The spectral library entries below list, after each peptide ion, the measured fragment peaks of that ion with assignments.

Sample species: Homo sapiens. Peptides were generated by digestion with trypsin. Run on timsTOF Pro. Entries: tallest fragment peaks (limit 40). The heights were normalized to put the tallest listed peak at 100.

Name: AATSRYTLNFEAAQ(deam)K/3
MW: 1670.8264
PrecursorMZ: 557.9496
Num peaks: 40
251.8621 15
378.6663 15
416.2267 16 int. ATSR
418.2618 14
457.1602 16
481.2478 14
488.7250 13
528.6115 14
528.8970 14
546.2736 19
546.3069 14
547.2723 50 y5
552.6112 16
553.1989 14
578.2781 15
592.2938 28
609.2974 14
650.3333 14 b6
662.0101 15
662.3236 22
676.3538 18
694.3455 61 y6
704.3323 14
705.8724 20
714.8537 17 y12^2
714.8678 19
751.3730 68 b7
756.8802 15
764.8897 39
765.3871 100 y13^2
791.3521 15 y7-NH3
799.3782 16
800.9009 17 y14^2
808.3821 38 y7
809.3922 42
836.4567 18 a8
864.4587 33 b8
867.4360 14
978.4990 14 b9
1053.5098 14
Confidence: 95%

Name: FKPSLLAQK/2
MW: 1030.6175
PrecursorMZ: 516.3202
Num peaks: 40
133.0625 2
231.1508 2
280.1688 5 int. PSL-H2O
288.2057 5
298.1761 8 int. PSL
298.2200 3
314.2049 2
346.2097 3 y3
351.2042 2
369.2139 4
378.7458 2
383.2700 6
411.2625 6 int. PSLL
454.2956 2
459.2952 11 y4
464.2906 8
482.2986 20 int. PSLLA
493.3154 3
508.2552 5
509.2936 3
526.3148 9
539.3544 2
555.3468 2 y5-NH3
572.3775 7 y5
573.3736 5
583.2851 2
597.3329 2
610.3578 7 int. PSLLAQ
611.3442 3
641.3890 2
645.3139 3
659.4124 15 y6
669.4014 3 b6-NH3
687.4242 2
712.3936 6
738.4543 5 y7-H2O
739.4411 13
756.4611 100 y7
795.4342 3
825.4727 2
Confidence: 99%

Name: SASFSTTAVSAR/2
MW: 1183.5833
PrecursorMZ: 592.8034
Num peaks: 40
207.1167 2
228.0982 5 b3-H2O
235.1081 3 int. SF
246.1101 4 b3
304.1308 3 int. SFS-H2O
316.1619 2 y3-NH3
322.1404 3 int. SFS
325.1532 2
330.1453 3
333.1887 10 y3
347.1713 6
365.1804 2
375.1643 4 b4-H2O
378.7062 5
432.2581 14 y4
444.1919 2
462.1999 3 b5-H2O
480.2080 2 b5
495.7552 2
496.2558 3
503.2943 23 y5
504.7571 4 y10-H2O^2
560.3141 2
575.2896 2
586.3311 2 y6-H2O
604.3416 41 y6
661.3659 2
687.3790 3 y7-H2O
705.3872 46 y7
748.3897 2
756.3993 17
774.4105 10 y8-H2O
775.4029 4 y8-NH3
792.4194 100 y8
802.4035 3
921.4761 3 y9-H2O
939.4854 24 y9
990.4942 3
1008.5074 3 y10-H2O
1026.5159 25 y10
Confidence: 99%

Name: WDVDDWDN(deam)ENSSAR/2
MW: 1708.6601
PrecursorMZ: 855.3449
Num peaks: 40
285.0894 22
302.1158 36 b2
329.1936 21
333.1885 12 y3
400.2316 24
401.1839 24 b3
417.1451 12
420.2277 11
440.1366 12
499.1856 22
516.2096 30 b4
534.2648 14 y5
539.2016 15
614.2129 25
627.3564 37
631.2371 26 b5
663.3067 38 y6
663.3315 10
704.7851 13 y12^2
726.4283 20
772.3003 20
778.3329 47 y7
817.3134 14 b6
846.3452 13
846.8263 22 parent-NH3^2
851.4286 22
851.9338 52
857.3914 21
893.3589 100 y8
988.3845 13
1079.4362 25 y9
1175.5751 33
1190.5607 19
1194.4640 40 y10
1277.5934 16
1309.4911 46 y11
1364.6260 25
1385.6107 10
1408.5638 19 y12
1523.5900 11 y13
Confidence: 99%